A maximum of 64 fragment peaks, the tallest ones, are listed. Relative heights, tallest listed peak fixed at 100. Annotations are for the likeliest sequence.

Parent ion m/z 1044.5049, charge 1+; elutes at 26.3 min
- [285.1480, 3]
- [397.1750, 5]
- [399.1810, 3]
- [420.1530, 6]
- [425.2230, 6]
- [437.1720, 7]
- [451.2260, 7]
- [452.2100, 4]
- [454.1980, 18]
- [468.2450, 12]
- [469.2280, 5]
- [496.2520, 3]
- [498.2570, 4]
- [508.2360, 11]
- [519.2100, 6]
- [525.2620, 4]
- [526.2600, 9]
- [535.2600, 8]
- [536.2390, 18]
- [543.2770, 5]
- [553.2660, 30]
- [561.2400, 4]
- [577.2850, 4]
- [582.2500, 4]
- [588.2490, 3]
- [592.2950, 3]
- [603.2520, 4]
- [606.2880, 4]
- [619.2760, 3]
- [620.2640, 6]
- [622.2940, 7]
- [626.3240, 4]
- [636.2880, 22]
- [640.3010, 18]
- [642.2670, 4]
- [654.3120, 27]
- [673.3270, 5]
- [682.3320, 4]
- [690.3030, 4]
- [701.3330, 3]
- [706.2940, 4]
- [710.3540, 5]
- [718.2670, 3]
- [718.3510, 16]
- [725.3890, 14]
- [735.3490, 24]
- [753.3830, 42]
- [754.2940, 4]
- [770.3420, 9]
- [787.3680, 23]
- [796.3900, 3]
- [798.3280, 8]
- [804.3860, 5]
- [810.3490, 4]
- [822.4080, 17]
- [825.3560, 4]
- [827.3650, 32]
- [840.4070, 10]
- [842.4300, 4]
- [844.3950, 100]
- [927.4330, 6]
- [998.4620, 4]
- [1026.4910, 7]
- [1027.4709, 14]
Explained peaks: int. GQV = 285.15; int. PNGQ = 397.18; b5-H2O = 451.23; b5-NH3 = 452.21; b5 = 469.23; int. PNGQV = 496.25; a6 = 498.26; b6-H2O = 508.24; b6 = 526.26; a7 = 626.32; b7-H2O = 636.29; b7 = 654.31; y6 = 690.30; a8 = 725.39; b8-H2O = 735.35; b8 = 753.38; y7-NH3 = 770.34; y7 = 787.37; b9-H2O = 822.41; y8-NH3 = 827.37; b9 = 840.41; y8 = 844.40; parent-H2O = 1026.49; parent-NH3 = 1027.47
Proposed sequence: TVGPNGQVSW
Confidence: confident, 99%
Competing matches: none found
Theoretical neutral mass: 1043.5036 Da | Precursor error: -5.7 ppm | Intensity explained: 60% | Bonds covered: 8 of 9 | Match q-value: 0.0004 | Source protein: Transcription factor Sp1 (SP1, P08047) | Taxon: Homo sapiens | Observed mass: 1043.498 Da

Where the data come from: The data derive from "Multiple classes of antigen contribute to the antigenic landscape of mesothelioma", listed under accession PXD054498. The sample comes from Homo sapiens. Sample details: material: pleural effusion cells; clinical group: epithelioid malignant pleural mesothelioma; extract: HLA class I peptides (W6/32 immunoprecipitation). Peptides analyzed as is, no protease digest. Instrument for these spectra: Bruker Daltonics timsTOF series.